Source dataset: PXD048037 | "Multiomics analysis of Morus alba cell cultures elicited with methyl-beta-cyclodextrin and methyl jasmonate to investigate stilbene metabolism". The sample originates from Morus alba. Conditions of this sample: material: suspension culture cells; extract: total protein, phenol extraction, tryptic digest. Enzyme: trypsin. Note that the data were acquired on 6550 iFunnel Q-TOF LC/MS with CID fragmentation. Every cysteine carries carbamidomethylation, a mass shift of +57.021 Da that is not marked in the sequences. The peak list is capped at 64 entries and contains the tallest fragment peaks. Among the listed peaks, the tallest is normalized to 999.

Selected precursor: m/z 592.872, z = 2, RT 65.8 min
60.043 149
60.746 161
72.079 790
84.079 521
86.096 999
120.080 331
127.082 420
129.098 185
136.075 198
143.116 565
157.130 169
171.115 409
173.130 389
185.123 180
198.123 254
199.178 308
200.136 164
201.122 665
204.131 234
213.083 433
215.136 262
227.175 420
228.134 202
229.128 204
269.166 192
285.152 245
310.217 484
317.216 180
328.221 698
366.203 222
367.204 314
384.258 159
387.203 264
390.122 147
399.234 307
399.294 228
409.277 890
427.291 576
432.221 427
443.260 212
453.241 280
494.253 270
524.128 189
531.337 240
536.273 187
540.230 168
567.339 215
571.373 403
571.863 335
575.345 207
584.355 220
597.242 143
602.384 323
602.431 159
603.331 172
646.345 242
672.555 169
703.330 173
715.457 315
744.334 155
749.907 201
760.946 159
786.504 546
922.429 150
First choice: GIGK(carb)AIALTLGK (90%)
Calculated monoisotopic mass: 1183.7289 Da
Explained intensity: 30%
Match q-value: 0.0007
Protein: 3-oxoacyl-[acyl-carrier-protein] reductase (L484_006908, W9RYU2)
Position in protein: 88-99
Residues the ladder does not order: G1-I2, A7-T9, G11-K12
Peak identities:
60.043 149 ?
60.746 161 ?
72.079 790 ?
84.079 521 immonium K-NH3
86.096 999 immonium L/I
120.080 331 ?
127.082 420 ?
129.098 185 ?
136.075 198 ?
143.116 565 a2
157.130 169 ?
171.115 409 b2
173.130 389 ?
185.123 180 ?
198.123 254 ?
199.178 308 ?
200.136 164 a3
201.122 665 ?
204.131 234 y2
213.083 433 ?
215.136 262 ?
227.175 420 ?
228.134 202 b3
229.128 204 ?
269.166 192 ?
285.152 245 ?
310.217 484 ?
317.216 180 y3
328.221 698 int(LTL)
366.203 222 ?
367.204 314 ?
384.258 159 ?
387.203 264 ?
390.122 147 ?
399.234 307 b4
399.294 228 ?
409.277 890 ?
427.291 576 ?
432.221 427 ?
443.260 212 ?
453.241 280 b5-NH3
494.253 270 ?
524.128 189 ?
531.337 240 ?
536.273 187 ?
540.230 168 ?
567.339 215 ?
571.373 403 ?
571.863 335 ?
575.345 207 ?
584.355 220 prec-NH3++
597.242 143 ?
602.384 323 y6
602.431 159 ?
603.331 172 ?
646.345 242 ?
672.555 169 ?
703.330 173 ?
715.457 315 y7
744.334 155 ?
749.907 201 ?
760.946 159 ?
786.504 546 y8
922.429 150 ?